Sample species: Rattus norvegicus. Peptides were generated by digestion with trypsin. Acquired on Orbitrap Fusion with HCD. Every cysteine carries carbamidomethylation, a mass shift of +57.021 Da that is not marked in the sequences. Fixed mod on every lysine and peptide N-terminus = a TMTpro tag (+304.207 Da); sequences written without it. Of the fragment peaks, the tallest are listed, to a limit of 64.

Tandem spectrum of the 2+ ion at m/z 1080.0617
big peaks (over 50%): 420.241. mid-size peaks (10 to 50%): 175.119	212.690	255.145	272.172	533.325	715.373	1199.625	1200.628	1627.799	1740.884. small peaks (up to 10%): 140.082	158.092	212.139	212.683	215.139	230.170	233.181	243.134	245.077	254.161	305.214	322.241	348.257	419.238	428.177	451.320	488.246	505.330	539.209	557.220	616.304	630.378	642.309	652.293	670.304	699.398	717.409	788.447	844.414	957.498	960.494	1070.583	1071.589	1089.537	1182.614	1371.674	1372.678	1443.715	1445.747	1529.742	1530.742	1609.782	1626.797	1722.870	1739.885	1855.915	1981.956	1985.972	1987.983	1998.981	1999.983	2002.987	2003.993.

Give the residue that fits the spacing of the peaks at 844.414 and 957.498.
A difference of 113.084 is observed; it matches leucine or isoleucine (L/I), residue mass 113.084.

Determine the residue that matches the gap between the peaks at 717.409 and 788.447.
A gap of 71.038 fits alanine (A), residue mass 71.037.

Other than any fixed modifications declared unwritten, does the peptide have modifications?
No reportable modification.

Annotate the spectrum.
{"b1": 420.241, "y2": 272.172, "b2": 533.325, "b14-H2O": 1740.884, "y10 iso1": 1200.628, "y6": 715.373, "y1": 175.119, "y10": 1199.625, "y2-NH3": 255.145, "a2": 505.330, "y9 iso1": 1071.589, "y15": 1626.797, "tag ion": 305.214, "b7": 960.494, "y9": 1070.583, "b8": 1089.537, "y1-NH3": 158.092, "y5": 616.304, "internal PSAGD": 428.177, "y16": 1739.885, "b4": 717.409, "y8": 957.498, "y7": 844.414, "y15-NH3": 1609.782, "y2-H2O": 254.161, "y4": 488.246, "internal PSAGDE": 557.220, "y14": 1529.742, "internal EI": 243.134, "y12": 1371.674, "b4-H2O": 699.398, "b3": 630.378, "internal EI-CO": 215.139, "b5": 788.447, "internal DE": 245.077}

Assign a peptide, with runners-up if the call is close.
DLPSAGDEILEVQSEPR
Chance of being right: 99%
Lower-ranked matches: none close